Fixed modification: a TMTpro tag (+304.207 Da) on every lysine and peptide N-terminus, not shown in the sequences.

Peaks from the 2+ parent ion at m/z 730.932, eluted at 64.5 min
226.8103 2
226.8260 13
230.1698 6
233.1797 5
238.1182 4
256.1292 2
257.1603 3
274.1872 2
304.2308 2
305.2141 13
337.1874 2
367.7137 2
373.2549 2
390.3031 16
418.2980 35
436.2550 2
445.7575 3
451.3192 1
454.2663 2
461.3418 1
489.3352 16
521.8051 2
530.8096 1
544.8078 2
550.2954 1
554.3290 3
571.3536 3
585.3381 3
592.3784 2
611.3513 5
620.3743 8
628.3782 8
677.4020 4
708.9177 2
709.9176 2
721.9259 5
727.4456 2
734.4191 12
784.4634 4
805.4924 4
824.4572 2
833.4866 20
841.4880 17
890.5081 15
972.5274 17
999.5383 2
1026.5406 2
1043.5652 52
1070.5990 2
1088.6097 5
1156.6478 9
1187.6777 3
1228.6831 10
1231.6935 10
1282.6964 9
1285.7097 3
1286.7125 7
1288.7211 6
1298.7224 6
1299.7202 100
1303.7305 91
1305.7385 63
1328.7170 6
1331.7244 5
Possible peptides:
* IAMGGVGPTVVR (confident, 99%)
Mods: only the fixed ones | Calculated monoisotopic mass: 1459.8506 Da | From protein: Xanthine dehydrogenase (xdhA, Q6MJY3) | Organism: Bdellovibrio bacteriovorus | Order not fixed by the main ion series: P8-T9, V11-R12
Fragment assignments:
238.1182,internal-GPT-H2O
256.1292,internal-GPT
257.1603,y2-NH3
274.1872,y2
305.2141,tag ion
373.2549,y3
390.3031,a1
418.2980,b1
461.3418,a2
489.3352,b2
554.3290,y5-NH3
571.3536,y5
592.3784,a3
611.3513,y6-NH3
620.3743,b3
628.3782,y6
677.4020,b4
721.9259,precursor-H2O++
727.4456,y7
734.4191,b5
784.4634,y8
805.4924,a6
824.4572,y9-NH3
833.4866,b6
841.4880,y9
890.5081,b7
972.5274,y10
1026.5406,y11-NH3
1043.5652,y11
1070.5990,b9-H2O
1088.6097,b9
1187.6777,b10

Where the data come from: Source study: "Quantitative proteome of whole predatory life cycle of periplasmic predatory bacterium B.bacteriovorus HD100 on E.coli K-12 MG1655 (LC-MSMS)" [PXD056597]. This sample is of Bdellovibrio bacteriovorus HD100 origin. Recorded for this sample: strain: HD100 and K-12 MG1655; material: cell pellet; genotype: wild type; medium: Ca/HEPES buffer. The proteins were cleaved with trypsin. Instrument: Orbitrap Fusion Lumos.